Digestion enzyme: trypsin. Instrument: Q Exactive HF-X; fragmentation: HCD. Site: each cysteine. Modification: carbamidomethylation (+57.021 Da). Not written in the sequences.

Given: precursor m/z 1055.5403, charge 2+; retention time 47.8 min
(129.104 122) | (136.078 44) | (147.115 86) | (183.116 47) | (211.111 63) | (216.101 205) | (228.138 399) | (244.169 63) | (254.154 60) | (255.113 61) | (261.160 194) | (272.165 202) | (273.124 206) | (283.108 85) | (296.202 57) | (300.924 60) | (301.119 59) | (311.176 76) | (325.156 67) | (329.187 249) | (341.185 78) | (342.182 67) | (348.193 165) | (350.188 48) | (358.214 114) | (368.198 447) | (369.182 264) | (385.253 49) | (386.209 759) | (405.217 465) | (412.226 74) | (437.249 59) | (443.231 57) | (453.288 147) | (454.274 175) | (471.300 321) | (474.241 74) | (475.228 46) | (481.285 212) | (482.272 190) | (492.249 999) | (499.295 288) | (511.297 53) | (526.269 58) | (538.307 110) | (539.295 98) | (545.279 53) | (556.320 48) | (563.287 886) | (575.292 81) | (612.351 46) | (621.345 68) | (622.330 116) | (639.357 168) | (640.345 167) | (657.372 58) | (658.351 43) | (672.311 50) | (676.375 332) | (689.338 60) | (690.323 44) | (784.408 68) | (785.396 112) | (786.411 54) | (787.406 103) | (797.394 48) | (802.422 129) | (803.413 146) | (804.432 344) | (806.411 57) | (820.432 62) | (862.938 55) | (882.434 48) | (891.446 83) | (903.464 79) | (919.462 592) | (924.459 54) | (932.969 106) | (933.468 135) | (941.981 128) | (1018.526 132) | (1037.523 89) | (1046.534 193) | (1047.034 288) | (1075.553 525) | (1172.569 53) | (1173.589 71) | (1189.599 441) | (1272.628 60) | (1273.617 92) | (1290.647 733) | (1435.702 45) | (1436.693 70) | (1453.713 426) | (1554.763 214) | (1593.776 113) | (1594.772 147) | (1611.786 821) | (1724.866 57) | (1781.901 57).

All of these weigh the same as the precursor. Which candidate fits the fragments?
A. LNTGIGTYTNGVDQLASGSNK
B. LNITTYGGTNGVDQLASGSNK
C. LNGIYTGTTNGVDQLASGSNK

LNTGIGTYTNGVDQLASGSNK, candidate A.

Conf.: 0.99
Marked peaks: y1-H2O 129.10 | imm(Y) 136.08 | y1 147.12 | b2-NH3 211.11 | internal NT 216.10 | b2 228.14 | internal TGI-H2O 254.15 | internal NTG-H2O 255.11 | y2 261.16 | internal TGI 272.17 | internal NTG 273.12 | b3-H2O 311.18 | b3 329.19 | y3 348.19 | a4 358.21 | b4-H2O 368.20 | b4-NH3 369.18 | b4 386.21 | y4 405.22 | a5 471.30 | y5-H2O 474.24 | b5-H2O 481.29 | b5-NH3 482.27 | y5 492.25 | b5 499.30 | b6-H2O 538.31 | b6-NH3 539.30 | y6-H2O 545.28 | b6 556.32 | y6 563.29 | b7-H2O 639.36 | b7-NH3 640.35 | b7 657.37 | y7 676.38 | y8-NH3 787.41 | y16-H2O++ 797.39 | b8-H2O 802.42 | b8-NH3 803.41 | y8 804.43 | b8 820.43 | y17++ 862.94 | y18++ 891.45 | b9-H2O 903.46 | y9 919.46 | y19-H2O++ 932.97 | y19-NH3++ 933.47 | y19++ 941.98 | y10 1018.53 | precursor-H2O++ 1046.53 | precursor-NH3++ 1047.03 | y11 1075.55 | y12-NH3 1172.57 | y12 1189.60 | y13-H2O 1272.63 | y13-NH3 1273.62 | y13 1290.65 | y14-H2O 1435.70 | y14-NH3 1436.69 | y14 1453.71 | y15 1554.76 | y16-H2O 1593.78 | y16-NH3 1594.77 | y16 1611.79 | y17 1724.87 | y18 1781.90